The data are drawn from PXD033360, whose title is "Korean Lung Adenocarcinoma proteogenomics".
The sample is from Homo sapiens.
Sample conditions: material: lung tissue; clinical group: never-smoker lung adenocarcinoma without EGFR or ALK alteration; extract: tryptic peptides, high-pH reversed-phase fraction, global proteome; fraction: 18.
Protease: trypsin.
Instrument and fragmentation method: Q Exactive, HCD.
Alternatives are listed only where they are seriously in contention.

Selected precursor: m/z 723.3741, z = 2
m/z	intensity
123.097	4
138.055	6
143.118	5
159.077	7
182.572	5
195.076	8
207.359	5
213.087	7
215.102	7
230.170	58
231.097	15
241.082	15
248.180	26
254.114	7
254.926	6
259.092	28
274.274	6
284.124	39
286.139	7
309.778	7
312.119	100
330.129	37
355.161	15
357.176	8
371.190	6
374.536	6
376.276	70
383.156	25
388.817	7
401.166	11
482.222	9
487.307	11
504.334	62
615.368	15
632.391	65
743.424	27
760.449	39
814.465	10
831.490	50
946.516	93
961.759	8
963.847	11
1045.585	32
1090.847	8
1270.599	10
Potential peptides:
1. EEAAVDAQQQK[TMT6plex] (confidence 99%)
PTMs: a TMT 6/10/11-plex tag on K11 | Monoisotopic mass: 1444.7361 Da | Precursor error: -1.7 ppm | Bond coverage: 9 of 10 | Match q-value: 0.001 | Source protein: Plectin (PLEC, Q15149) | Species: Homo sapiens | Neutral mass: 1444.734 Da | Residues whose order the peaks leave open: none
Ion assignments:
123.097	4	n/a
138.055	6	n/a
143.118	5	n/a
159.077	7	n/a
182.572	5	n/a
195.076	8	n/a
207.359	5	n/a
213.087	7	n/a
215.102	7	internal VD
230.170	58	cleaved tag
231.097	15	a2+
241.082	15	b2-H2O+
248.180	26	n/a
254.114	7	n/a
254.926	6	n/a
259.092	28	b2+
274.274	6	n/a
284.124	39	n/a
286.139	7	internal AVD
309.778	7	n/a
312.119	100	b3-H2O+
330.129	37	b3+
355.161	15	n/a
357.176	8	internal AAVD
371.190	6	internal EAAV
374.536	6	n/a
376.276	70	y1+
383.156	25	b4-H2O+
388.817	7	n/a
401.166	11	b4+
482.222	9	b5-H2O+
487.307	11	y2-NH3+
504.334	62	y2+
615.368	15	y3-NH3+
632.391	65	y3+
743.424	27	y4-NH3+
760.449	39	y4+
814.465	10	y5-NH3+
831.490	50	y5+
946.516	93	y6+
961.759	8	n/a
963.847	11	n/a
1045.585	32	y7+
1090.847	8	n/a
1270.599	10	n/a